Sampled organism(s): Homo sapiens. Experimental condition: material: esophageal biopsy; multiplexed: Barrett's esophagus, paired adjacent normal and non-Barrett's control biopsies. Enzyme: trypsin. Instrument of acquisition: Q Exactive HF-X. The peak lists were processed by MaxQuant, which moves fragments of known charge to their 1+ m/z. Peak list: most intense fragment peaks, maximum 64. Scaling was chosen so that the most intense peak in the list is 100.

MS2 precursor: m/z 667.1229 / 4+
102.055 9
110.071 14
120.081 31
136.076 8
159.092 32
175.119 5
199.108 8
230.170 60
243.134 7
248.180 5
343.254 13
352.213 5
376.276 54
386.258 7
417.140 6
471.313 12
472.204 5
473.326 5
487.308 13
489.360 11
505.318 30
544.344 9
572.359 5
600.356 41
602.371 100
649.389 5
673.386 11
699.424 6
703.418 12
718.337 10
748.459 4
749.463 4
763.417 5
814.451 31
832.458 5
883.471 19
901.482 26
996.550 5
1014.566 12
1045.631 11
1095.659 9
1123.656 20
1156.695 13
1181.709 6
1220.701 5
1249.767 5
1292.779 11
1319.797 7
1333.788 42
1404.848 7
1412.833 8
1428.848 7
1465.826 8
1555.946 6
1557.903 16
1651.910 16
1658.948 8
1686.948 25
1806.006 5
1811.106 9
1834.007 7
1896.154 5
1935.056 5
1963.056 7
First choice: [TMT6plex]-LQEVDSLWK[TMT6plex]EFETPEK[TMT6plex], 0.99
PTMs: a TMT 6/10/11-plex tag on the N-terminus, a TMT 6/10/11-plex tag on K9 and a TMT 6/10/11-plex tag on K16
Chemical formula: C114[13C]12H196N23[15N]3O36
Monoisotopic mass: 2664.4619 Da
Mass error: +0.2 ppm
Matched intensity: 71%
Cleavages seen: 15 of 15
Taxon: Homo sapiens
Precursor neutral mass: 2664.462 Da
Peaks accounted for: 602.371 -> y3, 230.170 -> tag ion, 376.276 -> y1, 600.356 -> b3, 159.092 -> imm. W, 120.081 -> imm. F, 814.451 -> b5, 505.318 -> y2, 901.482 -> b6, 1686.948 -> b10, 883.471 -> b6-H2O, 1651.910 -> y9, 1557.903 -> b9, 487.308 -> y2-H2O, 343.254 -> b1, 1014.566 -> b7, 703.418 -> y4, 471.313 -> b2, 673.386 -> int. WK[TMT6plex]E, 102.055 -> imm. E, 544.344 -> int. WK[TMT6plex], 1465.826 -> y8, 1658.948 -> a10, 199.108 -> int. TP, 1834.007 -> b11, 1963.056 -> b12, 699.424 -> b4, 1935.056 -> a12, 763.417 -> int. K[TMT6plex]EFE, 472.204 -> int. QEVD, 832.458 -> y5, 572.359 -> a3, 996.550 -> b7-H2O, 352.213 -> y4²⁺